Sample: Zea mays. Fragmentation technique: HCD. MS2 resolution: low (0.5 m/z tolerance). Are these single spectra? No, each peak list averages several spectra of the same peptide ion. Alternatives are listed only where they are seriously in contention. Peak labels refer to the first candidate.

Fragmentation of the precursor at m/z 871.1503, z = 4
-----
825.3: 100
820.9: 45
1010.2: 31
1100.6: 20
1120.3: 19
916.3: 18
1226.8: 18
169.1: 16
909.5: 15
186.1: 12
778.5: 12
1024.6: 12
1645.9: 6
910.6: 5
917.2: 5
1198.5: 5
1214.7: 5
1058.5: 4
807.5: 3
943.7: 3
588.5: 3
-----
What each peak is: 778.5: y8+; 909.5: y9+; 1024.6: y10+; 1645.9: y15+; 916.3: y17++; 1120.3: y21++; 1198.5: y23++; 1226.8: y24++; 1010.2: y29+++; 186.1: b2+; 169.1: b2-NH3+; 910.6: y9+ isotope
Candidate peptides:
  ANPATC[Carbamidomethyl]SAEQGGVVGHDGKPHC[Carbamidomethyl]QVDMGFLGTAGR: probable
Chemical formula: C143H225N47O49S3 | Explained intensity: 48% | Cleavages seen: 10 of 33